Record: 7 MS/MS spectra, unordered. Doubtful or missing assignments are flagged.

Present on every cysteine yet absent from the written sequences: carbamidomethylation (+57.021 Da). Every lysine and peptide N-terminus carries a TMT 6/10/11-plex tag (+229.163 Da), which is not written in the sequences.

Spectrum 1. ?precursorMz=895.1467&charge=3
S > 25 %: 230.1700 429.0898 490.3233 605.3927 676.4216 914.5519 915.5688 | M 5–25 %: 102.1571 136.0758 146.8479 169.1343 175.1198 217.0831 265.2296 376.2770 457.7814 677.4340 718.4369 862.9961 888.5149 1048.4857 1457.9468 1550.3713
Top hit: VYLAPDGTSSEYGSIPVDINK
Match probability: 90%
Fragment matches: 914.55 is y6, 230.17 is whole tag, 676.42 is b4, 605.39 is b3, 490.32 is y2, 888.51 is b6, 718.44 is y4, 136.08 is immonium Y, 457.78 is y6^2, 217.08 is internal SE, 376.28 is y1

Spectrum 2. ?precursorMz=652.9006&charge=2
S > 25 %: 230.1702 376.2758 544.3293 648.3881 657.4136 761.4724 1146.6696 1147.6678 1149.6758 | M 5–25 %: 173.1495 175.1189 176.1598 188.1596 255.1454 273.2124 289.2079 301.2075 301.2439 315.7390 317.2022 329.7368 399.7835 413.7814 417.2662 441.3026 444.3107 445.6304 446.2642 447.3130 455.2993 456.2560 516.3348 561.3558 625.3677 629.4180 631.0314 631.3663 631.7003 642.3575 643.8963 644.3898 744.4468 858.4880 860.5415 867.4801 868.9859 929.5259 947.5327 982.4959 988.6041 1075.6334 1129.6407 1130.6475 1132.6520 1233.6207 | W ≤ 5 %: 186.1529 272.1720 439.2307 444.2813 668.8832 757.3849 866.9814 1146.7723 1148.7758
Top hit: SQVISNAK
Match probability: 99%
Fragment matches: 230.17 is whole tag, 648.39 is y4, 544.33 is b3, 761.47 is y5, 657.41 is b4, 376.28 is y1, 317.20 is b1, 516.33 is a3, 644.39 is p-NH3^2, 447.31 is y2, 631.37 is y4-NH3, 860.54 is y6, 561.36 is y3, 744.45 is b5, 858.49 is b6, 417.27 is a2, 929.53 is b7, 988.60 is y7, 643.90 is p-H2O^2, 629.42 is a4, 289.21 is a1

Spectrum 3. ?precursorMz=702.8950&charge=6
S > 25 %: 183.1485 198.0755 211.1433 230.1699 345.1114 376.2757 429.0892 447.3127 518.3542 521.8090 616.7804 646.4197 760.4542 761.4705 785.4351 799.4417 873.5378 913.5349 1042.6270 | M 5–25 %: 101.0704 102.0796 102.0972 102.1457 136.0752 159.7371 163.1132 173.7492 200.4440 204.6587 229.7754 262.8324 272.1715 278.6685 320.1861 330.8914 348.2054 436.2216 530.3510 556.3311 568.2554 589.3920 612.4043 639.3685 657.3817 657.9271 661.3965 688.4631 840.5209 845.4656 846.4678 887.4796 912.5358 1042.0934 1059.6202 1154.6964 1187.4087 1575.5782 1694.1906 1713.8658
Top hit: ASPATQPPPLLPPSNPGPDATVVGSAPTPLLPPSATAAAK
Match probability: 60%
Fragment matches: 376.28 is y1, 785.44 is b6, 521.81 is y9^2, 518.35 is y3, 447.31 is y2, 230.17 is whole tag, 761.47 is y6, 1042.63 is y9, 657.38 is b5, 589.39 is y4, 101.07 is immonium Q, 639.37 is b5-H2O, 556.33 is b4

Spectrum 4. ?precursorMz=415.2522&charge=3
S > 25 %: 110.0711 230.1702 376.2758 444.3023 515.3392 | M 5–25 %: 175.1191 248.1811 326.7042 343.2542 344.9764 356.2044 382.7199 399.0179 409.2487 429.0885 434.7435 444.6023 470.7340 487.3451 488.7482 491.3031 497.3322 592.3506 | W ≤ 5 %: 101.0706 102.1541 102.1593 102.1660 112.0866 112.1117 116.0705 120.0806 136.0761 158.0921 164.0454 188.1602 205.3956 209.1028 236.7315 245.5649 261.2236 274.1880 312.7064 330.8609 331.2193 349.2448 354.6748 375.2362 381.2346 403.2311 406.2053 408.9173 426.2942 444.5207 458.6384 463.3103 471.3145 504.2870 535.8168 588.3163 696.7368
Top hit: LTAHTDK
Match probability: 99%
Fragment matches: 110.07 is immonium H, 444.30 is b2, 515.34 is b3, 230.17 is whole tag, 376.28 is y1, 592.35 is y3, 491.30 is y2, 409.25 is p-H2O^3, 487.35 is a3, 343.25 is b1, 356.20 is y4-H2O^2, 326.70 is b4^2, 497.33 is b3-H2O, 434.74 is b6^2, 426.29 is b2-H2O, 209.10 is internal AH

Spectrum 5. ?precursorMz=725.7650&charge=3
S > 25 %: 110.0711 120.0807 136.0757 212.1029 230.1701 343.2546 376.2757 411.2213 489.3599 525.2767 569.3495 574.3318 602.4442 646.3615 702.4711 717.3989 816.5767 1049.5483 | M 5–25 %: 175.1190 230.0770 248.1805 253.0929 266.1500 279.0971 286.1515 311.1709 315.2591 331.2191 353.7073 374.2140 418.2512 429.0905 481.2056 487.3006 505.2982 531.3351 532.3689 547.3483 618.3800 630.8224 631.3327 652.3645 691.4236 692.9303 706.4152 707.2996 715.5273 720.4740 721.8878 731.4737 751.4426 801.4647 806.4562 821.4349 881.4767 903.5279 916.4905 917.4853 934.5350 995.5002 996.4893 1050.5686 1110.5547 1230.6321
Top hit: IPEHDLDPNVTIILK
Match probability: 99%
Fragment matches: 230.17 is whole tag, 376.28 is y1, 411.22 is b5^2, 110.07 is immonium H, 525.28 is b7^2, 489.36 is y2, 602.44 is y3, 816.58 is y5, 1049.55 is b7, 569.35 is b3, 212.10 is internal PN, 343.25 is b1, 715.53 is y4, 630.82 is b9^2, 707.30 is internal PEHDLD, 311.17 is internal PNV, 353.71 is b4^2, 821.43 is b5, 253.09 is internal HD, 315.26 is a1, 481.21 is internal HDLD, 706.42 is b4

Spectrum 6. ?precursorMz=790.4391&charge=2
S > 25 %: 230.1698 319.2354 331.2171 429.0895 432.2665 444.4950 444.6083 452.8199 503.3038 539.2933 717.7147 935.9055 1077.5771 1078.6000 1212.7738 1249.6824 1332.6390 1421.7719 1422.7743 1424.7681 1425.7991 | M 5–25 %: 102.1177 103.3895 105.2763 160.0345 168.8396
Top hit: TTAPGGSASSGTK
Match probability: 90%
Fragment matches: 230.17 is whole tag, 1077.58 is y10, 432.27 is b2, 503.30 is b3, 331.22 is b1, 539.29 is y10^2

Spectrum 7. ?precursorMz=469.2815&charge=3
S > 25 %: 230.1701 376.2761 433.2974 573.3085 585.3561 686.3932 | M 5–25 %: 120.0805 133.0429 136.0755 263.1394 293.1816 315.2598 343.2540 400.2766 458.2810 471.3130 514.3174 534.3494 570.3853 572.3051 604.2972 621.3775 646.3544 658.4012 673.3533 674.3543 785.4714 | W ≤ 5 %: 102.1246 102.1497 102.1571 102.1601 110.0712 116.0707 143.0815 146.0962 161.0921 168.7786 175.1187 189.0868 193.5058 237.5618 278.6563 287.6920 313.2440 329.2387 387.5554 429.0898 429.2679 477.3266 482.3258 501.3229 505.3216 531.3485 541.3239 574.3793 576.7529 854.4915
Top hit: LDDLVSTGK
Match probability: 99%
Fragment matches: 573.31 is b3, 686.39 is b4, 433.30 is y2, 230.17 is whole tag, 376.28 is y1, 621.38 is y4, 343.25 is b1, 534.35 is y3, 458.28 is b2, 658.40 is a4, 315.26 is a1, 189.09 is internal ST, 161.09 is internal ST-CO

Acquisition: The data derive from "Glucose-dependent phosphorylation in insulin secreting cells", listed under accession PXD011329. Origin (species): Rattus norvegicus. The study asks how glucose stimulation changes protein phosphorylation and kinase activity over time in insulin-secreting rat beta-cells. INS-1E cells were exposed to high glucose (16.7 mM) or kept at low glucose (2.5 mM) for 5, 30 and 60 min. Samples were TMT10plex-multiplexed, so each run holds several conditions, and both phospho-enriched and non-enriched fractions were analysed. Proteolytic enzyme: trypsin. Acquisition instrument: LTQ Orbitrap Elite.